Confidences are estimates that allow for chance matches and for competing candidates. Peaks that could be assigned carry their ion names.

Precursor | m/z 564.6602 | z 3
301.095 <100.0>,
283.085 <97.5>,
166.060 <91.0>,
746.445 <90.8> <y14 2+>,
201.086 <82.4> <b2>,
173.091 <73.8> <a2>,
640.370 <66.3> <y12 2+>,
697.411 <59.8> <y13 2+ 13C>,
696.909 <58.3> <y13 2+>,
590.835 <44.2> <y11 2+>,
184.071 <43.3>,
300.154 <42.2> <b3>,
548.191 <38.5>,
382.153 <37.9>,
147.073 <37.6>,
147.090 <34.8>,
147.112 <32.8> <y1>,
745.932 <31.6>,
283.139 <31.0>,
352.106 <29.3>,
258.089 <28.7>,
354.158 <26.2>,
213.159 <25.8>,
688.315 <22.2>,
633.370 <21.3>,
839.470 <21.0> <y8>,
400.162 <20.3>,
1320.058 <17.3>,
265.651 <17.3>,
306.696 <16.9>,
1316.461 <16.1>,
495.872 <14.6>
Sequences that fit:
  AEVLVLVEHADGALKK [high]
Mods: none
Chemical formula: C76H130N20O23
Calculated monoisotopic mass: 1690.9618 Da
Precursor mass error: -1.8 ppm
Share of listed intensity explained: 42%
Bonds covered: 6 of 15
Source protein: Electron transfer flavoprotein alpha-subunit (etfA, I7FZT6)
Observed mass: 1690.959 Da
Residues the ladder does not order: A1-E2, L6-E8, H9-K15

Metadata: Source organism: Mycolicibacterium smegmatis. The sample: material: cells; genotype: ApeB-FLAG; treatment: anhydrotetracycline induction; dose: 10 ng/mL anhydrotetracycline; time: stationary phase (24 h); medium: Middlebrook 7H9 with 0.2% glycerol and 0.05% Tween 80; extract: anti-FLAG immunoprecipitation eluate. Proteolysis was carried out with trypsin. Recorded with HCD fragmentation (instrument: Orbitrap Fusion Lumos).